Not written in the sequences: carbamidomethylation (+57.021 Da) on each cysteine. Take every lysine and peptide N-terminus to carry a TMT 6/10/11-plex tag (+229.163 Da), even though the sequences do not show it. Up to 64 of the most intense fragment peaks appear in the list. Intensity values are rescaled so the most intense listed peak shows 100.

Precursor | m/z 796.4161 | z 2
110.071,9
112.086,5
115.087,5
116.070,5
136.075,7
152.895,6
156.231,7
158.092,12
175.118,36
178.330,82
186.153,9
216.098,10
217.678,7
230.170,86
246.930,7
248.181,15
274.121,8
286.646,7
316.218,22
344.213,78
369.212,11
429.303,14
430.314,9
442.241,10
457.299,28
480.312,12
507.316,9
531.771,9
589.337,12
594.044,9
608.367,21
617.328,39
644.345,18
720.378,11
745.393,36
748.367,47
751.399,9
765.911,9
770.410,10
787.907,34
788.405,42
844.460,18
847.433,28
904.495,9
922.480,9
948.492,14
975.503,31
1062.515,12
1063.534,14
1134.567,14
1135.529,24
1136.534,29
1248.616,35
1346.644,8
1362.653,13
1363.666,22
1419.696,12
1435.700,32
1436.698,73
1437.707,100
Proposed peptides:
  NLCMVTGGANLGR: 0.99
Chemical formula: C62[13C]4H115N20[15N]O20S2
Calculated monoisotopic mass: 1590.8173 Da
Error: +0.2 ppm
Matched intensity: 55%
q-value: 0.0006
Source protein: Small ribosomal subunit protein eS4, X isoform (RPS4X, P62701)
Residues: 179-191
Species: Homo sapiens
Measured neutral mass: 1590.818 Da
Order not shown by the fragments: A9-G12
Annotated peaks:
y1: 175.118
y7: 644.345
y8: 745.393
y9: 844.460
y10: 975.503
y11: 1135.529
y12: 1248.616
b1: 344.213
b2: 457.299
b3: 617.328
b4: 748.367
b5: 847.433
b6: 948.492
b8: 1062.515
y1-NH3: 158.092
y4-NH3: 442.241
a1: 316.218
a2: 429.303
a3: 589.337
precursor-NH3++: 787.907
int(TGG): 216.098
int(LC): 274.121
Imm-R-NH3: 112.086
tag ion: 230.170
precursor-NH3++ 13C: 788.405
y11 13C: 1136.534

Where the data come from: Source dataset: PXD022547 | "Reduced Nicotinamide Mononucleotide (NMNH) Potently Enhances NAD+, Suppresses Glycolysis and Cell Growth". In terms of species, the sample is from Homo sapiens. The sample: material: cultured cells. The peptides result from digestion with trypsin. Run on Orbitrap Fusion Lumos, fragmented with HCD.